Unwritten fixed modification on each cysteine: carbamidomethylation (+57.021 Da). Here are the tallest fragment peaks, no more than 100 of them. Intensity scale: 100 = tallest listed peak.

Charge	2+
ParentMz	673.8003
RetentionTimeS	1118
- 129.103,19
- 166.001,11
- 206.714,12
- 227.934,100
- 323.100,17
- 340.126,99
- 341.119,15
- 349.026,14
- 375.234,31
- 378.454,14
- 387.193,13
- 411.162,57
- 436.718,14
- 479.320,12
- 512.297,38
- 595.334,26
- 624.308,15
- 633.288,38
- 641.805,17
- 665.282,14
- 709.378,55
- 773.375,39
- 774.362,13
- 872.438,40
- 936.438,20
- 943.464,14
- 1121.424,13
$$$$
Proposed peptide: [-17.0265]-QNNAYNM[+15.9949]HSIR (0.99)
PTMs: cyclisation to pyroglutamate on the N-terminus and oxidation on M7; Calculated monoisotopic mass: 1345.5833 Da; Mass error: +2.0 ppm; Explained intensity: 61%; Bond coverage: 5 of 10; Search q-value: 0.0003; Source protein: Serine/threonine-protein phosphatase 2A 56 kDa regulatory subunit alpha isoform (Ppp2r5a, Q6PD03); Protein's organism: Mus musculus; Measured neutral mass: 1345.586 Da; Residues whose order the peaks leave open: Q1-N3, N6-M7, S9-R11
Identified fragments:
323.100	b3-17
340.126	b3
375.234	y3
387.193	y6(2+)
411.162	b4
512.297	y4
595.334	y5-64
641.805	prec-64(2+)
665.282	prec-17(2+)
709.378	y6-64
773.375	y6
872.438	y7-64
936.438	y7

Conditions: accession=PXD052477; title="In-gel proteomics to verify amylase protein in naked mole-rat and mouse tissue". Species in the dataset: Mus musculus and Heterocephalus glaber. The proteins had been digested by trypsin. Instrument used: Orbitrap Exploris 480. Fragmentation used: HCD.